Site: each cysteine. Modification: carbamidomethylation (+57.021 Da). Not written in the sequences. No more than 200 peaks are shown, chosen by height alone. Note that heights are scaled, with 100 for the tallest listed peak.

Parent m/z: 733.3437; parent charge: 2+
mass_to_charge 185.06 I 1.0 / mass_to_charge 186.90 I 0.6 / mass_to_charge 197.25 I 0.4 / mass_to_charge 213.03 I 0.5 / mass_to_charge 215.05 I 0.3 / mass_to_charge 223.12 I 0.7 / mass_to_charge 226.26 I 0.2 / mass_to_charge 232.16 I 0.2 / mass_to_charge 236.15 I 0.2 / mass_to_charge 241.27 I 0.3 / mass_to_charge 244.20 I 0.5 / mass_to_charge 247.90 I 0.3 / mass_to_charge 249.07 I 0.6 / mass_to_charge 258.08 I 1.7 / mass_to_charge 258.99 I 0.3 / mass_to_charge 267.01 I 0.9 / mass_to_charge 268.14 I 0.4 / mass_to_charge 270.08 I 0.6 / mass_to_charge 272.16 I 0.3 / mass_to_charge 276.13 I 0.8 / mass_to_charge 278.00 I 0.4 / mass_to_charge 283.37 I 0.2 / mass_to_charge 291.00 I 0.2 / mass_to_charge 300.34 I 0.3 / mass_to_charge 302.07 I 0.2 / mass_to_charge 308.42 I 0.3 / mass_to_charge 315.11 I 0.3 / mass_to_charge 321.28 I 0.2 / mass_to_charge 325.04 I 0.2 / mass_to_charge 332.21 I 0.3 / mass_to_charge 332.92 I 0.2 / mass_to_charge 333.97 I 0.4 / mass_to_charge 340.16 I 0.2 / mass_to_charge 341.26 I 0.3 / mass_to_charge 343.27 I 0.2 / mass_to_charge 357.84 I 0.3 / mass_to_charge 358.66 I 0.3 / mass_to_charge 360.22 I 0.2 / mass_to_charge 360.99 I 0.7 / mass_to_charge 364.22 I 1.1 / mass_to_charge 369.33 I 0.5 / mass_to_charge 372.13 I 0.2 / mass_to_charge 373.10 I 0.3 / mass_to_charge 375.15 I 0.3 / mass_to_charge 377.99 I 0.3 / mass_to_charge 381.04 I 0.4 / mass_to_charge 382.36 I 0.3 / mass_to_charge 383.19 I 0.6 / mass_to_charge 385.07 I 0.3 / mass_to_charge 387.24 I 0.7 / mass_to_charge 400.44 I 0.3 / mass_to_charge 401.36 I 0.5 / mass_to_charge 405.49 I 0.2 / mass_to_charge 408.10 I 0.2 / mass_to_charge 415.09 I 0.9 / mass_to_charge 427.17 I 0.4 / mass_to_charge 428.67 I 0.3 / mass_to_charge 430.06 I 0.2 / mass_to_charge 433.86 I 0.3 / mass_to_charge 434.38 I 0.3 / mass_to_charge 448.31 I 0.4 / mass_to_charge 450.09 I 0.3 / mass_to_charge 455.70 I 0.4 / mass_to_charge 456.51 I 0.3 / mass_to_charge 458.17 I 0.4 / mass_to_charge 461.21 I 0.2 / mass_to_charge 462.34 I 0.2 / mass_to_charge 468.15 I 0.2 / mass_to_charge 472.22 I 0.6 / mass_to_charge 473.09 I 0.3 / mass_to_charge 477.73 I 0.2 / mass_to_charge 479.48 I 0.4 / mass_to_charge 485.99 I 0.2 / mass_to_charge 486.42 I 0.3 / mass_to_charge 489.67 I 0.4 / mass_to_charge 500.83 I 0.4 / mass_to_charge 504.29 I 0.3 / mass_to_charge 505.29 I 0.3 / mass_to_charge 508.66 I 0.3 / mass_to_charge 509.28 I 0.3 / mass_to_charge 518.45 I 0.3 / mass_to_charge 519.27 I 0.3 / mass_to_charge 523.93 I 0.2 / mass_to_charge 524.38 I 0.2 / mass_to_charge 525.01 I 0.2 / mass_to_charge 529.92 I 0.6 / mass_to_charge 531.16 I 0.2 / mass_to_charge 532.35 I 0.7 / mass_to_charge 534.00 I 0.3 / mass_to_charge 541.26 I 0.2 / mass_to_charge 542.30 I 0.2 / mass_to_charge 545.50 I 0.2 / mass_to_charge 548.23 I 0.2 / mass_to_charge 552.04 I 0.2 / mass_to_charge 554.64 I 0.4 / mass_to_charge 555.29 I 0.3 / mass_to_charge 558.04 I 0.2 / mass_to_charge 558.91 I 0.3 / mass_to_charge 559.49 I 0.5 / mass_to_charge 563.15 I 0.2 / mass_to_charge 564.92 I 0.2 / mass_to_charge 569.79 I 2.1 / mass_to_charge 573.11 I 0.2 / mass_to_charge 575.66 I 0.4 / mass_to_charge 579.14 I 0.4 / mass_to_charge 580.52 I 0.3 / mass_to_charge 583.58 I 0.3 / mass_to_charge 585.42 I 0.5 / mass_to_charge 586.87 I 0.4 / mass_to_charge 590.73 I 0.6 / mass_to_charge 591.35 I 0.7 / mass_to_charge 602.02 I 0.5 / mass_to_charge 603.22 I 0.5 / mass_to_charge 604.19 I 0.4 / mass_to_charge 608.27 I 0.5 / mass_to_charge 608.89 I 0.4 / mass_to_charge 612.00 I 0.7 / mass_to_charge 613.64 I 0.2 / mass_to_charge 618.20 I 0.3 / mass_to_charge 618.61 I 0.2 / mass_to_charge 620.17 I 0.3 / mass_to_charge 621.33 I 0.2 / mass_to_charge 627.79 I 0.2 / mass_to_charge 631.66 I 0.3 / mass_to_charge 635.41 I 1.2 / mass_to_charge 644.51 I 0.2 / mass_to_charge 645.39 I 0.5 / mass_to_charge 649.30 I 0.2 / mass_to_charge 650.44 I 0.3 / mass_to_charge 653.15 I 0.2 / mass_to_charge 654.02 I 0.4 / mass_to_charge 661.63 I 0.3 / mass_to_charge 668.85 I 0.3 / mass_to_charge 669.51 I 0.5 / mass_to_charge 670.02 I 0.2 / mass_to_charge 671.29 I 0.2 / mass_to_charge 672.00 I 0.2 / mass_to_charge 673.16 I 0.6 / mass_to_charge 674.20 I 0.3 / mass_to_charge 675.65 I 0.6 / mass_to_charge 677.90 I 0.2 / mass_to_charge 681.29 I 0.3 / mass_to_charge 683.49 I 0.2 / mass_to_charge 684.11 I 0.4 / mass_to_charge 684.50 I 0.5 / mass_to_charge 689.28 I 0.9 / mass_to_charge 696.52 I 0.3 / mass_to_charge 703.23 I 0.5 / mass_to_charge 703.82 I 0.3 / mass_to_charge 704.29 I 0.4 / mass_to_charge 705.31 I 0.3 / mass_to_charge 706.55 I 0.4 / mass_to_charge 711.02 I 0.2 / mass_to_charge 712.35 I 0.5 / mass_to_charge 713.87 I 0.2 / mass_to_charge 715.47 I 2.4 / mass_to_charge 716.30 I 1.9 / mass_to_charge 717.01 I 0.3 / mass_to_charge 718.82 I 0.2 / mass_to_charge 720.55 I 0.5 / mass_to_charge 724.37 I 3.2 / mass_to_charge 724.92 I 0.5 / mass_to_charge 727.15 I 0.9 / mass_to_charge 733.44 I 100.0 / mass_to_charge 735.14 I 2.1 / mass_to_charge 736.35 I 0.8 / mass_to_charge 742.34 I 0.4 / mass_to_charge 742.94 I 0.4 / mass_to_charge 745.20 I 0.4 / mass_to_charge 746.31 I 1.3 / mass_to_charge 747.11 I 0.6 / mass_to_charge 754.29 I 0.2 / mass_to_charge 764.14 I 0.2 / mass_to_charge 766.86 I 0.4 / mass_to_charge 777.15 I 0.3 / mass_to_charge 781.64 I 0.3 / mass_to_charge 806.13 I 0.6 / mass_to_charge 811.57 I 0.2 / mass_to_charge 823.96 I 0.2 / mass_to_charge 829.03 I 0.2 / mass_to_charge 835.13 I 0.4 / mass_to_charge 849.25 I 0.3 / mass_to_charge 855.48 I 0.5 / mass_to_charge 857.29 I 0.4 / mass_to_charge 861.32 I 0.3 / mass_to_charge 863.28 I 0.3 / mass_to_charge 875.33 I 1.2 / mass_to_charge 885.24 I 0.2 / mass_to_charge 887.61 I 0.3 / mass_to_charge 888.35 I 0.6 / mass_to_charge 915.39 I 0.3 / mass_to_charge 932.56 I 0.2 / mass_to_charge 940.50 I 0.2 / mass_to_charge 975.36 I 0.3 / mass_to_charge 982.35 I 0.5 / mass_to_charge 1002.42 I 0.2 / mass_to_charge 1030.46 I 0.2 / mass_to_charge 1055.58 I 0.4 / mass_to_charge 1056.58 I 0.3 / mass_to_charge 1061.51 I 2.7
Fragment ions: a2 (185.06), y2-H2O (258.08), y2 (276.13), y9++ (569.79), parent-H2O++ (724.37), b6 (746.31), b7 (875.33), b8-NH3 (915.39), b8 (932.56), y8 (982.35), b9 (1061.51)
Proposed sequence: VIDRFDEGEEEK - near certain
Modified residues: none
Chemical formula: C62H96N16O25
Calculated monoisotopic mass: 1464.6733 Da
Error: -0.3 ppm
Intensity explained: 8%
Bonds covered: 7 of 11
Organism: Mus musculus
Precursor neutral mass: 1464.673 Da

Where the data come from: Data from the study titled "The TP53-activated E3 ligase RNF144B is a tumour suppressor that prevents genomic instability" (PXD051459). Sample: Mus musculus. Recorded for this sample: material: oncogene-expressing (E1A, HRas G12V) mouse embryonic fibroblasts; genotype: control shRNA (Renilla); medium: DMEM with 10% FBS. The proteins underwent trypsin digestion. Instrument and fragmentation method: Orbitrap Eclipse, HCD. Fragment m/z values are accurate only to about 0.5.